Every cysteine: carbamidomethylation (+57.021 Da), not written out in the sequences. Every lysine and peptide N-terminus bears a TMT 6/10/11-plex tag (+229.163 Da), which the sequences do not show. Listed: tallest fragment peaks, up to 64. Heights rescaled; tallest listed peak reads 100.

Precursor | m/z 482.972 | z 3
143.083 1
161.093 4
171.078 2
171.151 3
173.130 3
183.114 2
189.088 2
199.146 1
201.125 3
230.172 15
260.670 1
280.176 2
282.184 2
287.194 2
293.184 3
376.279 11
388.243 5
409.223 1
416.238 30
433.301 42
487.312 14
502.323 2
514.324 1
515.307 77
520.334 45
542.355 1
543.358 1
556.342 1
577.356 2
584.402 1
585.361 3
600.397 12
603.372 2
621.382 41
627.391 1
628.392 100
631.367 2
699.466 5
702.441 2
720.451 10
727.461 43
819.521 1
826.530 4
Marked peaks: 376.279 [y1 +K], 433.301 [y2 +G], 520.334 [y3 +S], 260.670 [y3++], 621.382 [y4 +T], 720.451 [y5 +V], 819.521 [y6 +V], 287.194 [b1 +G], 416.238 [b2 +E], 515.307 [b3 +V], 628.392 [b4 +I], 727.461 [b5 +V], 826.530 [b6 +V], 502.323 [y3-H2O], 603.372 [y4-H2O], 702.441 [y5-H2O], 388.243 [a2], 487.312 [a3], 600.397 [a4], 699.466 [a5], 161.093 [int(TS-CO)], 171.078 [int(TS-H2O)], 171.151 [int(VV-CO)], 173.130 [int(VT-CO)], 183.114 [int(VT-H2O)], 189.088 [int(TS)], 199.146 [int(VV)], 201.125 [int(VT)], 230.172 [whole tag]
Putative peptide: GEVIVVTSGK 0.99
Molecular formula: C59[13C]8H117N13[15N]2O19 | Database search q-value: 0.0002 | From protein: Septum site-determining protein MinD (Dhaf_4346, B8FUT1) | Residues: 2-11 | Observed mass: 1445.894 Da

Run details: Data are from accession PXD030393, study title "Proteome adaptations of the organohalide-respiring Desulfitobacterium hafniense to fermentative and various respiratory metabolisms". In terms of species, the sample is from Desulfitobacterium hafniense DCB-2. Sample conditions: strain: DCB-2; material: cells; extract: OFF-Gel peptide fraction; fraction: 07. Digestion of the proteins employed trypsin. MS instrument: Orbitrap Fusion Lumos | fragmentation: HCD.